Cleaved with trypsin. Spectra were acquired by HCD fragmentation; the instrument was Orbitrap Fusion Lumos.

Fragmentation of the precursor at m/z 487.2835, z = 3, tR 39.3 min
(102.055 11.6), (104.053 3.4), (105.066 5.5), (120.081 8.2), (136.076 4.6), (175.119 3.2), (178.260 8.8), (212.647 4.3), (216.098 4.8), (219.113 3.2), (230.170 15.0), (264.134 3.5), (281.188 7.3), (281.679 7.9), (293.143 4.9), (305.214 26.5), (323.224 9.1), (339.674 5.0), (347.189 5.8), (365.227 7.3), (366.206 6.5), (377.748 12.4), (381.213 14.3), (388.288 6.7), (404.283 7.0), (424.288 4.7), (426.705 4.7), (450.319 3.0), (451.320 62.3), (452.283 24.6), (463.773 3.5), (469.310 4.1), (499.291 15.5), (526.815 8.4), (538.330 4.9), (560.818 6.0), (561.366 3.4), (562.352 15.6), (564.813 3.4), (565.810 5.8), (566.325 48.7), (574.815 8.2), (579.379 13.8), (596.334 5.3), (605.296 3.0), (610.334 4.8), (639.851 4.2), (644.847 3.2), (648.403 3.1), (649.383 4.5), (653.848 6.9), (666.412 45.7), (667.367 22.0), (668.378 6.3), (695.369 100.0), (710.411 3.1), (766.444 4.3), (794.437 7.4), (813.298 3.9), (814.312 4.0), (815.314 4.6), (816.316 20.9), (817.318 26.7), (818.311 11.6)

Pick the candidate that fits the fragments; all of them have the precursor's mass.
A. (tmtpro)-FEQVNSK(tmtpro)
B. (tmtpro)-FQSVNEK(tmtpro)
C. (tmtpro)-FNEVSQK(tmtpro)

C; (tmtpro)-FNEVSQK(tmtpro). Totals of matched b and y ions: 2 for A, 4 for B and 7 for C.

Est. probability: 99%
Annotated peaks: 695.369 (b3) | 451.320 (y1) | 566.325 (b2) | 666.412 (y3) | 305.214 (cleaved tag) | 452.283 (b1) | 562.352 (y2-NH3) | 579.379 (y2) | 102.055 (imm E) | 120.081 (imm F) | 281.679 (y2-NH3++) | 794.437 (b4) | 538.330 (a2) | 216.098 (int. SQ) | 424.288 (a1) | 649.383 (y3-NH3) | 766.444 (a4) | 561.366 (y2-H2O) | 648.403 (y3-H2O)